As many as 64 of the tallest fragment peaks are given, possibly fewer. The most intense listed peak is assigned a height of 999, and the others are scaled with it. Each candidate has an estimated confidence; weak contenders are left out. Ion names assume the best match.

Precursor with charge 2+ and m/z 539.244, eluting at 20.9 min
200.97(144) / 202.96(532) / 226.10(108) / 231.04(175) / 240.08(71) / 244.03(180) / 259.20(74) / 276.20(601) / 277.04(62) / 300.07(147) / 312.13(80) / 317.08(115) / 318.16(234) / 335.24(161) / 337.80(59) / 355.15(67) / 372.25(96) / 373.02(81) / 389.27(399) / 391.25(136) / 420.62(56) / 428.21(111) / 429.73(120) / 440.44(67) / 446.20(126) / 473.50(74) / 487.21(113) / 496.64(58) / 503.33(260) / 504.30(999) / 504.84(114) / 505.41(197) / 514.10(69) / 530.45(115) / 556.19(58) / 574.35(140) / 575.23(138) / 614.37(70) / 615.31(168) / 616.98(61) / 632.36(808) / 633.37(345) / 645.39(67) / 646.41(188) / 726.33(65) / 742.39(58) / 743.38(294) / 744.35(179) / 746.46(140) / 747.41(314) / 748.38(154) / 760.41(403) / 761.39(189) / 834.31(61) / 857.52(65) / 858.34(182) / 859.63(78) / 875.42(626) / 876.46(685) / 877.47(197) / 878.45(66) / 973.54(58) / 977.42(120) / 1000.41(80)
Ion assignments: {"y2 +TR": 276.20, "y3 +I": 389.27, "y4 +D": 504.30, "y5 +Q": 632.36, "y6 +Q": 760.41, "y7 +D": 875.42, "b2 +SD": 202.96, "b3 +D": 318.16, "b4 +Q": 446.20, "b5 +Q": 574.35, "y2-NH3": 259.20, "y3-NH3": 372.25, "y5-H2O": 614.37, "y5-NH3": 615.31, "y6-H2O": 742.39, "y6-NH3": 743.38, "y7-H2O": 857.52, "y8-NH3": 973.54, "b3-H2O": 300.07, "b4-H2O": 428.21, "b5-H2O": 556.19, "prec-H2O++": 530.45, "y5 M+1": 633.37, "y6-NH3 M+1": 744.35, "y6 M+1": 761.39}
Potential peptides:
1. SDDQQDITR (prob. 99%)
Modifications: none
Theoretical neutral mass: 1076.4734 Da
Intensity explained: 57%
Cleavages seen: 6 of 8
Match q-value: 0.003
Observed mass: 1076.473 Da

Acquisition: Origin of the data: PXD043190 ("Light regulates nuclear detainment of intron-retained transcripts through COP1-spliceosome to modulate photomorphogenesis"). Sample: Arabidopsis thaliana. Protease for the digest: trypsin. The instrument was Orbitrap Fusion, and the fragmentation method was HCD. Expect fragment mass errors of up to 0.5 m/z.